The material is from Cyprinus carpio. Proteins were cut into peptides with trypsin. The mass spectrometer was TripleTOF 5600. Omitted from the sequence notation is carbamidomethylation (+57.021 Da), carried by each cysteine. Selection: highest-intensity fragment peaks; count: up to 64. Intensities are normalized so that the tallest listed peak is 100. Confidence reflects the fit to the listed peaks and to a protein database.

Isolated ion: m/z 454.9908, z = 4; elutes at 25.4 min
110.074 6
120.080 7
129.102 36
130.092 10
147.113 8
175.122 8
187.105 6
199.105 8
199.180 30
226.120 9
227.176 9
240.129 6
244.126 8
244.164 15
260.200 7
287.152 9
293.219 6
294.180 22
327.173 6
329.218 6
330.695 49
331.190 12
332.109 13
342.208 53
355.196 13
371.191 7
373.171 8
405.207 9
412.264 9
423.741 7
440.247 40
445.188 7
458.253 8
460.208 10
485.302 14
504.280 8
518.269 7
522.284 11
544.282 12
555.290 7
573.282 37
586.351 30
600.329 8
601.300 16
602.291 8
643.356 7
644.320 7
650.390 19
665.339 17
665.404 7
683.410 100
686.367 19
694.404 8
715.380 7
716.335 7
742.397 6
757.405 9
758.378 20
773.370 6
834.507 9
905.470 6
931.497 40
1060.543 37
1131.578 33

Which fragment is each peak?
mz,ion
175.122,y1 +R
405.207,y3 +TE
330.695,y5²⁺ +VR
931.497,y8 +GVD
1060.543,y9 +E
1131.578,y10 +A
329.218,b3 +LKS
458.253,b4 +E
573.282,b5 +D
287.152,b5²⁺
686.367,b6 +L
757.405,b7 +A
544.282,y4-NH3
643.356,y5-NH3
758.378,y6-NH3
440.247,b4-H2O
332.109,internal-SED
371.191,internal-LAEG

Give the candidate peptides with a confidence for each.
LKSEDLAEGVDVRTER [high, 99%]

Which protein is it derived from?
LOW QUALITY PROTEIN: neuroblast differentiation-associated protein AHNAK-like (LOC109077176, A0A9R0ADB4), residues 137 to 152; it is shared, with other genes numbering 1.

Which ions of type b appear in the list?
b3, b4, b5, b6 and b7.

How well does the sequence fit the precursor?
The expected m/z is 454.9904, making the error +0.8 ppm.